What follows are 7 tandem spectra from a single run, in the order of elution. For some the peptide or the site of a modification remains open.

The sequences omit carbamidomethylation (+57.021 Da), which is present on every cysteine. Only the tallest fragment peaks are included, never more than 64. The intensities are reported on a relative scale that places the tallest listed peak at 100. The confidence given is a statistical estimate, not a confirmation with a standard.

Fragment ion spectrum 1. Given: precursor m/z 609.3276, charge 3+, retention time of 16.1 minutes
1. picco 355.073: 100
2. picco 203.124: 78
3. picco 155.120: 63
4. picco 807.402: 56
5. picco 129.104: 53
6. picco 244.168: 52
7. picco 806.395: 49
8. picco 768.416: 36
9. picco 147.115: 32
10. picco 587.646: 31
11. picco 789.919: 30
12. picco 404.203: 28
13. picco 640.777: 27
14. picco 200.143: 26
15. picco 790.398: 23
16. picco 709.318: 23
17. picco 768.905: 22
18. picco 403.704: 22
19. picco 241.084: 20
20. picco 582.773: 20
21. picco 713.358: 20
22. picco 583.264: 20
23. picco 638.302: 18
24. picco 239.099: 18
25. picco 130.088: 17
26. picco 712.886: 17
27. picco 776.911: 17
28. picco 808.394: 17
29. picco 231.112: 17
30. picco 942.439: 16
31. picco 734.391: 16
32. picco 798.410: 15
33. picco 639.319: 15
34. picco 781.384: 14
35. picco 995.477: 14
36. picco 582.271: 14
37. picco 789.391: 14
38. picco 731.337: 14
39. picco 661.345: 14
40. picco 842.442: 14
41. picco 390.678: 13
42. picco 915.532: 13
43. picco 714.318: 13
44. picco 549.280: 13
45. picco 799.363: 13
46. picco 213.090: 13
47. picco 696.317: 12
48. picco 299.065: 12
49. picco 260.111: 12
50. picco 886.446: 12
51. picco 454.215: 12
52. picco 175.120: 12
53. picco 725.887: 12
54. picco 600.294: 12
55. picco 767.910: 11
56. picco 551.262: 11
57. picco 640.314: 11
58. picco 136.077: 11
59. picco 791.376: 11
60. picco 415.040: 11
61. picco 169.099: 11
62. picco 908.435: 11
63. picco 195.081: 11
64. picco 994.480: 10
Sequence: VMQEQGTHPKFQK(carb)PK
Reliability: very low
Close rivals: VMQEQGTHPK(carb)FQKPK (very low)
Too few site-determining ions to place the modification firmly.
Labelled peaks (best match):
  130.088 y1-NH3+
  147.115 y1+
  203.124 a2+
  231.112 b2+
  244.168 y2+
  661.345 y11-NH3++
  725.887 y12-NH3++
  734.391 y12++
  789.919 y13-NH3++
  798.410 y13++
  915.532 y7+

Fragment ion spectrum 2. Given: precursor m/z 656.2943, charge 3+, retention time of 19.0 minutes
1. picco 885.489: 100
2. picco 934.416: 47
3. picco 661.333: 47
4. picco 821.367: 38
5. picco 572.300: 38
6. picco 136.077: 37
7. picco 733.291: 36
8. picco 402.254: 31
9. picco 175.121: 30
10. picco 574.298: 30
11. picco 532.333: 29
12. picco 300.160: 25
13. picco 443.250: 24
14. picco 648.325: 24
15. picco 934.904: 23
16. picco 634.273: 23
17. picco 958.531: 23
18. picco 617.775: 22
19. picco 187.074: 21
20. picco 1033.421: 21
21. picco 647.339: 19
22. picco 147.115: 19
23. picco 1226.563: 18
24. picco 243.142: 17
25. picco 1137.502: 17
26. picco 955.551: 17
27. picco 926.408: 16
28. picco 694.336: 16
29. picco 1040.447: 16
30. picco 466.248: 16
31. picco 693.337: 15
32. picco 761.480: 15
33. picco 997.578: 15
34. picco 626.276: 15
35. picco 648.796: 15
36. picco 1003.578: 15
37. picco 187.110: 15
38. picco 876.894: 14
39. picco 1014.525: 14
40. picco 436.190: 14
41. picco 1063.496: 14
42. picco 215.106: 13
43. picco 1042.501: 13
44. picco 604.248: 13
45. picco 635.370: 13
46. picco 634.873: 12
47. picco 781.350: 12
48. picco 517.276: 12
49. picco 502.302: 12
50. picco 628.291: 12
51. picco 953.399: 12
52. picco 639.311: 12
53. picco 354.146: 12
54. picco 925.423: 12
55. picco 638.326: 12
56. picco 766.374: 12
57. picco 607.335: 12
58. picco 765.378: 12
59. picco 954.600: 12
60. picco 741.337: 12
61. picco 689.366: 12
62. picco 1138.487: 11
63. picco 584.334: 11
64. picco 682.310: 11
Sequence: VDCTQHYELCSGN(deam)QVR
Reliability: fairly high
Precursor mass error: +15.3 ppm; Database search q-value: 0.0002; Organism: Homo sapiens
Labelled peaks:
  136.077 immonium Y
  175.121 y1+
  187.110 a2+
  215.106 b2+
  402.254 y3+
  517.276 y4+
  574.298 y5+
  604.248 b5+
  661.333 y6+
  682.310 y11++
  821.367 y7+
  876.894 y14++
  1033.421 b8+
  1063.496 y9+
  1226.563 y10+

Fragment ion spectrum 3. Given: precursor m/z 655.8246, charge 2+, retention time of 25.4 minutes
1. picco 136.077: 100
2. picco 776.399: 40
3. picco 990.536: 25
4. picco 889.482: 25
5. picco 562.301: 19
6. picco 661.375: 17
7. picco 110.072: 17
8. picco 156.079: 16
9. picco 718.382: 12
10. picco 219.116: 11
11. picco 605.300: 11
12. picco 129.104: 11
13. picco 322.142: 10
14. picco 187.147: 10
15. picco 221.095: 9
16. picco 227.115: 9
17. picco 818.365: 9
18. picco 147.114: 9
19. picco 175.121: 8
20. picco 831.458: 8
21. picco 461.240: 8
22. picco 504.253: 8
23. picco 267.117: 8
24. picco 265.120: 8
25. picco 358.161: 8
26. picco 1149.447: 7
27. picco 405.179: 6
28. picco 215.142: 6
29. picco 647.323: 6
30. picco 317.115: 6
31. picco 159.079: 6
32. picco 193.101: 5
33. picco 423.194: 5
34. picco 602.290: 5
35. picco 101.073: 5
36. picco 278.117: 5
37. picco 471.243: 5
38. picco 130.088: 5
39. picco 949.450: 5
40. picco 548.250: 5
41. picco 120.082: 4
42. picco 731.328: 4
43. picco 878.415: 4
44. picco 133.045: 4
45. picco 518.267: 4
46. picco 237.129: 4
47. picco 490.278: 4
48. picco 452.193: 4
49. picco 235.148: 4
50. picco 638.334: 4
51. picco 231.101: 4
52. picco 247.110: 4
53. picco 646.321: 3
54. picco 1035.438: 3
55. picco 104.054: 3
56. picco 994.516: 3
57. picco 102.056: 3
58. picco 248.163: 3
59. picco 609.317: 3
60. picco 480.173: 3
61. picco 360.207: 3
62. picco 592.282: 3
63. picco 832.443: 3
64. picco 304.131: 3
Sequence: DSNYLLTGGQDK
Reliability: medium
Labelled peaks:
  101.073 immonium Q
  129.104 y1-H2O+
  130.088 y1-NH3+
  136.077 immonium Y
  147.114 y1+
  317.115 b3+
  480.173 b4+
  504.253 y5+
  605.300 y6+
  718.382 y7+
  831.458 y8+
  994.516 y9+

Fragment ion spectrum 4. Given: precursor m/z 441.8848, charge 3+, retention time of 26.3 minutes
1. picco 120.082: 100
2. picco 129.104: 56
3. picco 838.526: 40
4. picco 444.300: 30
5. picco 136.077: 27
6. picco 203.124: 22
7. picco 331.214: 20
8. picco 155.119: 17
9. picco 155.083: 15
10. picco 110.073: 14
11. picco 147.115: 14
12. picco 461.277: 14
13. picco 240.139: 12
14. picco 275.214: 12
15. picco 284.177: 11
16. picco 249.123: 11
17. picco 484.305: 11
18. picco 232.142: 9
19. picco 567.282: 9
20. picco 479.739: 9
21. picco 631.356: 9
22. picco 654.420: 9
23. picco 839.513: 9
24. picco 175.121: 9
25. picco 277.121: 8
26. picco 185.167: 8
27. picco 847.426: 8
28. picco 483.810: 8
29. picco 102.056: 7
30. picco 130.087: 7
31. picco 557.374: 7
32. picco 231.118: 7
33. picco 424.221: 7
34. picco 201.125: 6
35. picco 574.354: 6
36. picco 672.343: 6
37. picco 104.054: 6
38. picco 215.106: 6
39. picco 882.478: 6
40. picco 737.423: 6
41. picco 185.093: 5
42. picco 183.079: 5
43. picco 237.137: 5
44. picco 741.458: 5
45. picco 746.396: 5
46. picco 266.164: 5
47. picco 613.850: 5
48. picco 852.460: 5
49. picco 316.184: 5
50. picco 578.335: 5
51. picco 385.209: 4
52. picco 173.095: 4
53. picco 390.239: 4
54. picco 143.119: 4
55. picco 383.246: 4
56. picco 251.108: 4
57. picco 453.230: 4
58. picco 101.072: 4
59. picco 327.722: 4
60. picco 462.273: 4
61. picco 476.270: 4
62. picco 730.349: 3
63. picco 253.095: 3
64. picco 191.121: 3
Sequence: EAFETDFTVHK
Reliability: fairly high
Precursor mass error: +13.8 ppm; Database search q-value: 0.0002; Organism: Homo sapiens
Labelled peaks:
  102.056 a1+
  110.073 immonium H
  120.082 immonium F
  129.104 y1-H2O+
  130.087 y1-NH3+
  147.115 y1+
  173.095 a2+
  183.079 b2-H2O+
  266.164 y2-H2O+
  284.177 y2+
  316.184 y5++
  383.246 y3+
  424.221 y7++
  479.739 y8-H2O++
  631.356 y5+
  746.396 y6+
  847.426 y7+

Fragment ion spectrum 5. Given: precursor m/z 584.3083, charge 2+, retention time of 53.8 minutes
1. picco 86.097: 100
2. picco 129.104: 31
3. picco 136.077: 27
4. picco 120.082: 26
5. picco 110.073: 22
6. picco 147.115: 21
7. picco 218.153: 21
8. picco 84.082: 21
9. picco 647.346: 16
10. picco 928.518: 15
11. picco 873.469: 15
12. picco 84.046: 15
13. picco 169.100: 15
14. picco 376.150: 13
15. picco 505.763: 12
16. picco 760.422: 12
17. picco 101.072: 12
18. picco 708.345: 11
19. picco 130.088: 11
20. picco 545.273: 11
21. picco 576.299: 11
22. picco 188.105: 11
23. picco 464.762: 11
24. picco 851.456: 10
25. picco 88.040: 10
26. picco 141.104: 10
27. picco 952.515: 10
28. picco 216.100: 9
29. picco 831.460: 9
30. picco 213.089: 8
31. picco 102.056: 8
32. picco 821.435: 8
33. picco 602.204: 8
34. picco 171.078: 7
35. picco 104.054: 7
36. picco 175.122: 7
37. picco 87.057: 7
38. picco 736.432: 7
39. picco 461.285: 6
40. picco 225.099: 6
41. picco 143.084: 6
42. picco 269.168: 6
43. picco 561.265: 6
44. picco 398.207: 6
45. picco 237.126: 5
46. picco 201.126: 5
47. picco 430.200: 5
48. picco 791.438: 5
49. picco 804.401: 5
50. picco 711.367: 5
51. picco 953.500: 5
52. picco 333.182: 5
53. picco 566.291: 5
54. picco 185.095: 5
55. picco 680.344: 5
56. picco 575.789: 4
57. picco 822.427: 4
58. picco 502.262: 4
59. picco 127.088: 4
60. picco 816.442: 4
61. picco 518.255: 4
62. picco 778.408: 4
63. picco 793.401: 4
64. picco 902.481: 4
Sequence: NTTDFLDTIK
Reliability: medium
Labelled peaks:
  84.082 immonium K-NH3
  86.097 immonium L/I
  87.057 a1+
  88.040 immonium D
  120.082 immonium F
  129.104 y1-H2O+
  130.088 y1-NH3+
  147.115 y1+
  188.105 a2+
  216.100 b2+
  575.789 parent-NH3++
  736.432 y6+
  851.456 y7+
  952.515 y8+

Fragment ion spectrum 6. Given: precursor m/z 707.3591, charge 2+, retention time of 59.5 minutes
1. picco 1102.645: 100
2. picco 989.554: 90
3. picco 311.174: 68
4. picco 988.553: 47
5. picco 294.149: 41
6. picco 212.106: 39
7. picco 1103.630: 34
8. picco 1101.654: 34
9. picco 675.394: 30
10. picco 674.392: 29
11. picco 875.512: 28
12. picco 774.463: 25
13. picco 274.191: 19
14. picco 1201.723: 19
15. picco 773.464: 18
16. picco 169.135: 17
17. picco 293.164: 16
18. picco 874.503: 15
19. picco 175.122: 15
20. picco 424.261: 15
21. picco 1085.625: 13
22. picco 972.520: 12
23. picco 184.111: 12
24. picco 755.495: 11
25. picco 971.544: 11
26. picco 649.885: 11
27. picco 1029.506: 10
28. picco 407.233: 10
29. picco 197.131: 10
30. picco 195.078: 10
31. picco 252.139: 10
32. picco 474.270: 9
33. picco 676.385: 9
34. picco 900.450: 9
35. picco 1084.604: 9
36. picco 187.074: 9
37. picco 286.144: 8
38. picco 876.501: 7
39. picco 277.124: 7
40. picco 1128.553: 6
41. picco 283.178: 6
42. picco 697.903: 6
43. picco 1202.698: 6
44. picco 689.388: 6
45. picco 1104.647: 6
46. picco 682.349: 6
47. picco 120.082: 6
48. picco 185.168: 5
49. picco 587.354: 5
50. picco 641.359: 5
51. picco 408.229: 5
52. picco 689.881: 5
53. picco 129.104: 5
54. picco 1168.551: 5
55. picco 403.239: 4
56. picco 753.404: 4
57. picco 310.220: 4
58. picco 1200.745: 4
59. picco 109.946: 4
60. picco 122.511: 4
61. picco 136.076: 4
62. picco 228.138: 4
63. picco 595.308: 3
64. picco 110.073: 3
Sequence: EGVVEFASYGDLK
Reliability: low
Labelled peaks:
  120.082 immonium F
  129.104 y1-H2O+
  136.076 immonium Y
  187.074 b2+
  286.144 b3+
  595.308 y5+
  682.349 y6+
  900.450 y8+
  1029.506 y9+
  1128.553 y10+

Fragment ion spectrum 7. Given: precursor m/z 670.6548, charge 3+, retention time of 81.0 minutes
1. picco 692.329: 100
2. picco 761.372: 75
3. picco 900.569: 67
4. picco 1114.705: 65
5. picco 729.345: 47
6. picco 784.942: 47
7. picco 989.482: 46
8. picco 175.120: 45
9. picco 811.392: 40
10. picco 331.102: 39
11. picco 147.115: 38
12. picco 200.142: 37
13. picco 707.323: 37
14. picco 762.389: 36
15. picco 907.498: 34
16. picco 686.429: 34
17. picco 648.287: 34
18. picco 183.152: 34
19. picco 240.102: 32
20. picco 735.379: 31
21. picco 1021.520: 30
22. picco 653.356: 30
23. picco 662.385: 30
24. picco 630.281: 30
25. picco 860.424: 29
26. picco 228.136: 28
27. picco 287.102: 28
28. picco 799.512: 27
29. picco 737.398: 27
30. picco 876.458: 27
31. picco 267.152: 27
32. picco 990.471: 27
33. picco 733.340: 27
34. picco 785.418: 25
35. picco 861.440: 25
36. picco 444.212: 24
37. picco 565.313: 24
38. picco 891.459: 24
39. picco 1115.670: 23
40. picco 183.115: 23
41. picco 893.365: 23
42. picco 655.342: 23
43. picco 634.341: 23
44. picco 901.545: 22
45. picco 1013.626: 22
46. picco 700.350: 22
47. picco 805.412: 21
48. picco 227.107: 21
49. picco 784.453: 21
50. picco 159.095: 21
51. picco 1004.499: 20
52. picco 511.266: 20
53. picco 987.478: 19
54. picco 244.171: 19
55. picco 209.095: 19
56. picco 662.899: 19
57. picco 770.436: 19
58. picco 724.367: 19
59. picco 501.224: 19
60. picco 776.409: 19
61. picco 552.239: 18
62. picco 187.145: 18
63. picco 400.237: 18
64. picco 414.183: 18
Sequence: EPVDEYCIQALPEFDGK
Reliability: fairly high
Precursor mass error: +16.8 ppm; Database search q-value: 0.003; Organism: Homo sapiens
Labelled peaks:
  147.115 y1+
  209.095 b2-H2O+
  227.107 b2+
  552.239 b5-H2O+
  692.329 y6+
  805.412 y7+
  876.458 y8+
  987.478 y9-NH3+
  1004.499 y9+

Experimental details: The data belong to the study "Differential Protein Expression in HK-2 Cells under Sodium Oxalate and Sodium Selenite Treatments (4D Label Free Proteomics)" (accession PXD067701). Sample species: Homo sapiens. Human proximal tubular HK-2 cells were exposed to sodium oxalate (with sodium selenite also studied) to investigate oxalate-induced injury and ferroptosis by label-free proteomics. These runs hold untreated HK-2 cells and sodium oxalate-treated cells, three replicates each. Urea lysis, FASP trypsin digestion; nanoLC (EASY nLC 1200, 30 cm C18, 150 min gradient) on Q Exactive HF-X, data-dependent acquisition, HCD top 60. Sample details: strain: HK-2; material: cells. The protein sample was treated with trypsin for digestion. The experiment used HCD for fragmentation.